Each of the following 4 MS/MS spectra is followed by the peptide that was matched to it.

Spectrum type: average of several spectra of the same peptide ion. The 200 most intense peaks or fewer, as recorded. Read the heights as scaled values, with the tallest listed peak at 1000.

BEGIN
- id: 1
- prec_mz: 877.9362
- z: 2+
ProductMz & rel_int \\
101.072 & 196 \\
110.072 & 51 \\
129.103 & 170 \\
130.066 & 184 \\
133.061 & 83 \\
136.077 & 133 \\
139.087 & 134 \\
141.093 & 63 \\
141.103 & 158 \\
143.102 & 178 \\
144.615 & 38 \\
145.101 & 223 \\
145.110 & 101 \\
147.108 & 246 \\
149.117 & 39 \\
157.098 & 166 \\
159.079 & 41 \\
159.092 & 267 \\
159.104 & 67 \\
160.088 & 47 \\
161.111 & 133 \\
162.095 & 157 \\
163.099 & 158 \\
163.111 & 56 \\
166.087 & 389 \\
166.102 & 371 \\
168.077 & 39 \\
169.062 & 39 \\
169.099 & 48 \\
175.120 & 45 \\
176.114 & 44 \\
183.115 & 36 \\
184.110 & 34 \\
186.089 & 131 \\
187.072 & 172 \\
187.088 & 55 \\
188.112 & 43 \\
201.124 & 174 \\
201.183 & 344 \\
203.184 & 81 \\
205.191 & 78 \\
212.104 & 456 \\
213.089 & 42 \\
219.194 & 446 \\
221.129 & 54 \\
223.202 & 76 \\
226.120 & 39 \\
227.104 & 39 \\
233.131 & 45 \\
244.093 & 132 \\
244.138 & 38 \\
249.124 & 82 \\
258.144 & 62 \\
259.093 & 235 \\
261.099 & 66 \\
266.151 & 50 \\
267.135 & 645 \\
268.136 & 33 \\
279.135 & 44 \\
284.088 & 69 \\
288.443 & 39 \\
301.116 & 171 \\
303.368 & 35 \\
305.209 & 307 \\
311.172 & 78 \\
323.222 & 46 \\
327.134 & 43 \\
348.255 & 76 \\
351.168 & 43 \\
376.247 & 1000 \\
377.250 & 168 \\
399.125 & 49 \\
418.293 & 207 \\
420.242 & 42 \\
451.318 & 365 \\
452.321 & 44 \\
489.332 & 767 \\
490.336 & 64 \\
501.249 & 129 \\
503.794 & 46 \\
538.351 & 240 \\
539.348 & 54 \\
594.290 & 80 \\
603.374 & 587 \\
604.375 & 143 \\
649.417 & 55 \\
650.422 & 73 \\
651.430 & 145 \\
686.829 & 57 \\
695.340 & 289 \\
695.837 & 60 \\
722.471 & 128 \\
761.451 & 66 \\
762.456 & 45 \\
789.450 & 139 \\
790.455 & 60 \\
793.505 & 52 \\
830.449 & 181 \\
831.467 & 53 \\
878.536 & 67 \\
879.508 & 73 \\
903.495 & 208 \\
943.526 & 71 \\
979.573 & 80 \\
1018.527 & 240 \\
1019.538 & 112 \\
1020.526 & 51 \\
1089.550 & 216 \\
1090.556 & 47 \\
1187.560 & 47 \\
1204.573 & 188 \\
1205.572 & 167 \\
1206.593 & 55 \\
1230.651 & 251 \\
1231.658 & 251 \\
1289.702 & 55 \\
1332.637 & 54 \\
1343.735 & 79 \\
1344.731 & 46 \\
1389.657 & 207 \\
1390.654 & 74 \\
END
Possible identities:
#1 (itraq8)-AINWNDADQGVTF (99%)
Formula: C71[13C]7H115N20[15N]O25
From protein: Elongation factor G (fusA, P0A6M8)
Peak annotations: 101.072 is immonium Q, 159.092 is immonium W, 166.087 is y1, 249.124 is y2-H2O, 258.144 is int GVT, 267.135 is y2, 268.136 is y2 iso1, 301.116 is int NDA, 305.209 is cleaved tag, 348.255 is a1, 376.247 is b1, 377.250 is b1 iso1, 489.332 is b2, 490.336 is b2 iso1, 603.374 is b3, 604.375 is b3 iso1, 761.451 is a4, 762.456 is a4 iso1, 789.450 is b4, 790.455 is b4 iso1, 903.495 is b5, 1018.527 is b6, 1019.538 is b6 iso1, 1020.526 is b6 iso2, 1089.550 is b7, 1090.556 is b7 iso1, 1187.560 is b8-NH3, 1204.573 is b8, 1205.572 is b8 iso1, 1206.593 is b8 iso2, 1332.637 is b9, 1389.657 is b10, 1390.654 is b10 iso1

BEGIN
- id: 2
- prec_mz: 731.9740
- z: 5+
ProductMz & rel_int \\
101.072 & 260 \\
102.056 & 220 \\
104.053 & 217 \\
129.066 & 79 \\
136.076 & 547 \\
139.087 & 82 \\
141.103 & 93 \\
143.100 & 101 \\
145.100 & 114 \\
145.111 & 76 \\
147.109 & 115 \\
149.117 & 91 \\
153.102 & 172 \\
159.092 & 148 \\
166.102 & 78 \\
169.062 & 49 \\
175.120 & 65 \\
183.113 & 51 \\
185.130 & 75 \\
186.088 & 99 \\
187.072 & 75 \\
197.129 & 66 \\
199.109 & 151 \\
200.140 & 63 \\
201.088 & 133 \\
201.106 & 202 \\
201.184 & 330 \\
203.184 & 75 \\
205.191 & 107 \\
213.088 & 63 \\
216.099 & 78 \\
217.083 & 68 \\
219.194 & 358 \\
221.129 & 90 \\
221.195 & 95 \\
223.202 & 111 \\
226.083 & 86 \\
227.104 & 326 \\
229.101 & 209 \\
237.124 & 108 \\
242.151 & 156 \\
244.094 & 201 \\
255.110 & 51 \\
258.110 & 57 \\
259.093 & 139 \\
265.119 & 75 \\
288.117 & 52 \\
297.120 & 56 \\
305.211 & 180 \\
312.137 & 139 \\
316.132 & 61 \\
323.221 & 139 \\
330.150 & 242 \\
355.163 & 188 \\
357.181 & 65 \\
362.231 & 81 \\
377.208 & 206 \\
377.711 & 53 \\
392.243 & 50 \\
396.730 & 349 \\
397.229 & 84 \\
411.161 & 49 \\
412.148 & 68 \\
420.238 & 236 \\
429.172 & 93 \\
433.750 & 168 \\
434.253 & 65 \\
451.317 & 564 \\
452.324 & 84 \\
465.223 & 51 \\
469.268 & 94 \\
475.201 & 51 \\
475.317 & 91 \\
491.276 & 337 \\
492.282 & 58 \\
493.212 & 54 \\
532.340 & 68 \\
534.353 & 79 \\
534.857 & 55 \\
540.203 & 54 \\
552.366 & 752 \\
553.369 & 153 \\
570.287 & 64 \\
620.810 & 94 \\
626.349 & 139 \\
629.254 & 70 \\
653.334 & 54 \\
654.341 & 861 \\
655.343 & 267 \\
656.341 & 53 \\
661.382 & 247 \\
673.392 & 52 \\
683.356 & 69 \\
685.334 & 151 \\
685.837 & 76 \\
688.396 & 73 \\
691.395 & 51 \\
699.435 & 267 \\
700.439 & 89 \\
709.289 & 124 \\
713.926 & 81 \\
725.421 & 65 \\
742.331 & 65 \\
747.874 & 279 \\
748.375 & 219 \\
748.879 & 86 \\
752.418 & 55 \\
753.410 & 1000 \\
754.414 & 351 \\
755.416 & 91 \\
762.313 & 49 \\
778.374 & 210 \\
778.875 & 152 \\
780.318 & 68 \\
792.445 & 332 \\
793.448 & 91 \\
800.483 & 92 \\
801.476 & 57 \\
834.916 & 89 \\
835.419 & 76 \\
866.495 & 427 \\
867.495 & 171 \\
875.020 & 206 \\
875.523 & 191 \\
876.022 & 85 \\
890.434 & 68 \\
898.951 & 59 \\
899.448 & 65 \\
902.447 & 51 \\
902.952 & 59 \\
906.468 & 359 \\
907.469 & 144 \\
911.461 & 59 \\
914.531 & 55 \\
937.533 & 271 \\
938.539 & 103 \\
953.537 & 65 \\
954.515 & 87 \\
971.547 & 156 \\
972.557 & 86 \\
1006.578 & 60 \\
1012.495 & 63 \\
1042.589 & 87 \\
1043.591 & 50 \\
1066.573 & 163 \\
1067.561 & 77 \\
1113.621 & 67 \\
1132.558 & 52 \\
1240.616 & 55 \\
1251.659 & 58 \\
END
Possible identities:
#1 (itraq8)-DAYVLAEGQNELQVPMTYTDAAGNTFTK(itraq8) (99%)
Formula: C147[13C]14H251N39[15N]2O53S
From protein: Membrane protein insertase YidC (yidC, P25714)
Peak annotations: 101.072 is immonium Q, 102.056 is immonium E, 104.053 is immonium M, 136.076 is immonium Y, 258.110 is int AEG, 288.117 is int TDA, 305.211 is cleaved tag, 312.137 is int PMT-H2O, 330.150 is int PMT, 357.181 is int NEL, 392.243 is a1, 420.238 is b1, 429.172 is int EGQN, 451.317 is y1, 452.324 is y1 iso1, 491.276 is b2, 492.282 is b2 iso1, 493.212 is int PMTY, 534.353 is y2-H2O, 552.366 is y2, 553.369 is y2 iso1, 626.349 is a3, 654.341 is b3, 655.343 is b3 iso1, 656.341 is b3 iso2, 699.435 is y3, 700.439 is y3 iso1, 709.289 is int PMTYTD, 725.421 is a4, 753.410 is b4, 754.414 is b4 iso1, 755.416 is b4 iso2, 800.483 is y4, 801.476 is y4 iso1, 866.495 is b5, 867.495 is b5 iso1, 902.447 is y14-H2O^2+, 902.952 is y14-H2O^2+ iso1, 911.461 is y14^2+, 914.531 is y5, 937.533 is b6, 938.539 is b6 iso1, 953.537 is y6-H2O, 954.515 is y6-NH3, 971.547 is y6, 972.557 is y6 iso1, 1042.589 is y7, 1043.591 is y7 iso1, 1066.573 is b7, 1067.561 is b7 iso1, 1113.621 is y8, 1251.659 is b9

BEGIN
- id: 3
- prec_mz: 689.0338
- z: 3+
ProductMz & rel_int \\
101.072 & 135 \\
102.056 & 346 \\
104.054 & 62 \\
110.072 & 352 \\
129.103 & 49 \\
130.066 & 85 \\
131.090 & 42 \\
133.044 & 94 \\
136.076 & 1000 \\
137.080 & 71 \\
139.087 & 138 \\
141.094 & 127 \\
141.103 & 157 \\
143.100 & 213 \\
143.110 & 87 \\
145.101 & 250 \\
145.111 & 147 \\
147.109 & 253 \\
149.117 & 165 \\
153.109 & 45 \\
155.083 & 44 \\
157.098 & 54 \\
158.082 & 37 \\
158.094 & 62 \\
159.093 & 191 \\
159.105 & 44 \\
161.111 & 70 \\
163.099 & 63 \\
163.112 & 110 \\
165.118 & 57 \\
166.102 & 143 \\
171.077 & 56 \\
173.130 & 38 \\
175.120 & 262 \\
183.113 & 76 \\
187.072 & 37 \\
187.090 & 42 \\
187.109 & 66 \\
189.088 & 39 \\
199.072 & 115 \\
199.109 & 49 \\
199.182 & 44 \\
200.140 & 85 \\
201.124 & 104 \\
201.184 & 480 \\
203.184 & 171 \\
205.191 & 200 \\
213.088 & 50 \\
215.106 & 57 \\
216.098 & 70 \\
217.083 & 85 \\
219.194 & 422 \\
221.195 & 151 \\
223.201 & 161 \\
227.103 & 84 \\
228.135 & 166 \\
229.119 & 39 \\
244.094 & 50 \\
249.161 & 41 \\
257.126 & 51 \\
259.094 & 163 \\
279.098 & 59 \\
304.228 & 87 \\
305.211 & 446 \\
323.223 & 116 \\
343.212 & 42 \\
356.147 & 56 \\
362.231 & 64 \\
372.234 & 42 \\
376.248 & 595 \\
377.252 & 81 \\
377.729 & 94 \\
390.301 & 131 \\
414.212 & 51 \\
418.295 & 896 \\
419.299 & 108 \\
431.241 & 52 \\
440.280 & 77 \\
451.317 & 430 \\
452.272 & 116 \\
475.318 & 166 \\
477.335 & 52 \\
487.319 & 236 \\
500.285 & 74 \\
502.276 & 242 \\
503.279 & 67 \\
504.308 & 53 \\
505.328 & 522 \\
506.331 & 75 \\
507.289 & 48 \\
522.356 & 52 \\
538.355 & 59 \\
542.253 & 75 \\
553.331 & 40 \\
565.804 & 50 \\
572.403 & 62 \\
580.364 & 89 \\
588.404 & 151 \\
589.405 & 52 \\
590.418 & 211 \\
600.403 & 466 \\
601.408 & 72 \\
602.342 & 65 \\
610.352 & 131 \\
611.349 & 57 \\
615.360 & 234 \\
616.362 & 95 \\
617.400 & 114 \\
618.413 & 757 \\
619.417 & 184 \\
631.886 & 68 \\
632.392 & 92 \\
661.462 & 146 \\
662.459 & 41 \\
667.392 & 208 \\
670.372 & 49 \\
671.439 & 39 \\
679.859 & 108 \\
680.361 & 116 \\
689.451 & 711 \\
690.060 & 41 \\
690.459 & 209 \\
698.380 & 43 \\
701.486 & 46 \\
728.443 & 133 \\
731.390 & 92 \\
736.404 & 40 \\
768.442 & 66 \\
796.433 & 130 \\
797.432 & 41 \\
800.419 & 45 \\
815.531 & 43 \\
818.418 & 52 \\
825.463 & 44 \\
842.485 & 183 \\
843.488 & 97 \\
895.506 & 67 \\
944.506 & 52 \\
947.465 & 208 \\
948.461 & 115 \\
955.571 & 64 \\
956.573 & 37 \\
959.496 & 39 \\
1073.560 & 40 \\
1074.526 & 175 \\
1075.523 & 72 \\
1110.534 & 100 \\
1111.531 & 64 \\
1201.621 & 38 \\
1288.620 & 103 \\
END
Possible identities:
#1 (itraq8)-APEESEYLNLIANAAR (99%)
Formula: C83[13C]7H145N24[15N]O30
From protein: Putative Lon protease homolog (ycbZ, P75867)
Peak annotations: 102.056 is immonium E, 136.076 is immonium Y, 137.080 is immonium Y iso1, 158.094 is y1-NH3, 175.120 is y1, 257.126 is int ANA, 305.211 is cleaved tag, 356.147 is int PEE, 376.248 is b1, 377.252 is b1 iso1, 414.212 is y4-NH3, 431.241 is y4, 502.276 is y5, 503.279 is y5 iso1, 602.342 is b3, 615.360 is y6, 616.362 is y6 iso1, 728.443 is y7, 731.390 is b4, 800.419 is b5-H2O, 818.418 is b5, 825.463 is y8-NH3, 842.485 is y8, 843.488 is y8 iso1, 947.465 is b6, 948.461 is b6 iso1, 955.571 is y9, 956.573 is y9 iso1, 1110.534 is b7, 1111.531 is b7 iso1

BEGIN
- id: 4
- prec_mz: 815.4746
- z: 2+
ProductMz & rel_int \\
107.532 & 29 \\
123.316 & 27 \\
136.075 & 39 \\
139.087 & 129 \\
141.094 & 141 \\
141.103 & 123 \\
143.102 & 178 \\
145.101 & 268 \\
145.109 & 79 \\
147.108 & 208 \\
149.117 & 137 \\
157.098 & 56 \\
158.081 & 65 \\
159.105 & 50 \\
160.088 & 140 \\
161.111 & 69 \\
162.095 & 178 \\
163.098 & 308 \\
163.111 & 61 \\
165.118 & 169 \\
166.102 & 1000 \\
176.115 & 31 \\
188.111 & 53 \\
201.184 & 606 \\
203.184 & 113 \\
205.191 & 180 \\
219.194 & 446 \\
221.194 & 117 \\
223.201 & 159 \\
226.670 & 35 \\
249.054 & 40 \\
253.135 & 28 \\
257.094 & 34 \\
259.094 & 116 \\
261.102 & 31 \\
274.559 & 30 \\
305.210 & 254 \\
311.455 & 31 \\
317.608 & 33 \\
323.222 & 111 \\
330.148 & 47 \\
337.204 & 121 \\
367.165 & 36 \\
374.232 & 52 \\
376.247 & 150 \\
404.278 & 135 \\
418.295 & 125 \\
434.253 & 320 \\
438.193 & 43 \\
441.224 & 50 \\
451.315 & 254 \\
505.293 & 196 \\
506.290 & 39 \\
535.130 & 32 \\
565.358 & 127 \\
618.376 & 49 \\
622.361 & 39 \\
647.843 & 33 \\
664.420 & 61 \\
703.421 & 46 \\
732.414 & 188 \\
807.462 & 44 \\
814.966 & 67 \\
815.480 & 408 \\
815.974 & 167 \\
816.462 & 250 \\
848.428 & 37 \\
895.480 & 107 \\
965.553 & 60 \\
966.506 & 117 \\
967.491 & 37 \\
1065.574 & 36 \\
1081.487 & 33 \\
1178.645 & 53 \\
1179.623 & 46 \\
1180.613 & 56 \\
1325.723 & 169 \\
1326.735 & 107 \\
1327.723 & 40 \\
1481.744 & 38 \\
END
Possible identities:
#1 (itraq8)-EALNYAVNK(itraq8) (99%)
Formula: C59[13C]14H120N18[15N]2O21
From protein: Nickel-binding periplasmic protein (nikA, P33590)
Peak annotations: 136.075 is immonium Y, 305.210 is cleaved tag, 434.253 is b1, 451.315 is y1, 505.293 is b2, 506.290 is b2 iso1, 565.358 is y2, 618.376 is b3, 664.420 is y3, 732.414 is b4, 815.480 is p^2+, 815.974 is p^2+ iso1, 816.462 is p^2+ iso2, 895.480 is b5, 966.506 is b6, 1065.574 is b7, 1179.623 is b8, 1180.613 is b8 iso1

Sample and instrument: The biological material was derived from Escherichia coli. These are HCD spectra.